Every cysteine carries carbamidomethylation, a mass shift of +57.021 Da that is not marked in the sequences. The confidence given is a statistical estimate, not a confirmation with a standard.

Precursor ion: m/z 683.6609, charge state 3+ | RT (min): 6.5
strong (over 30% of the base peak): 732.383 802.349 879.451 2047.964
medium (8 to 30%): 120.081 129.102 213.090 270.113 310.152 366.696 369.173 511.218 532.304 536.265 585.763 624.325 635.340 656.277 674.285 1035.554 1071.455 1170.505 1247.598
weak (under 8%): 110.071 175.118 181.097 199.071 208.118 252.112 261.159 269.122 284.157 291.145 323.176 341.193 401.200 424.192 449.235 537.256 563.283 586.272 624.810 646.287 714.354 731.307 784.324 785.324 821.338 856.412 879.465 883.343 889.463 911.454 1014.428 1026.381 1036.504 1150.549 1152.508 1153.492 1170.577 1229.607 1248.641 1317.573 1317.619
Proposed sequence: ATHNSYQPDGVFPVSSTNK (0.99)
Formula: C89H133N25O31; Precursor error: +0.5 ppm; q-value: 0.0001; Neutral mass: 2047.961 Da; Order not fixed by the main ion series: A1-H3, P8-D9, S16-T17, N18-K19
Peak labels:
y7: 732.383
y8: 879.451
b7: 802.349
y5: 536.265
y6: 635.340
b11: 1170.505
y12++: 624.325
b10: 1071.455
F immonium: 120.081
b11++: 585.763
b6: 674.285
y10: 1035.554
internal PDGV: 369.173
b5: 511.218
b3: 310.152
b6-H2O: 656.277
y1-H2O: 129.102
y7++: 366.696
b4: 424.192
b11-NH3: 1153.492
b9: 1014.428
b12: 1317.573
b7-NH3: 785.324
y4: 449.235
y2: 261.159
y12-H2O: 1229.607
b7-H2O: 784.324
H immonium: 110.071
b11-H2O: 1152.508

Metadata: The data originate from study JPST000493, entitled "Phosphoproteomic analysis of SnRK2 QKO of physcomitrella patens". Conditions of this sample: organism: Physcomitrella patens. Digestion protease: trypsin. These spectra were measured on TripleTOF 5600.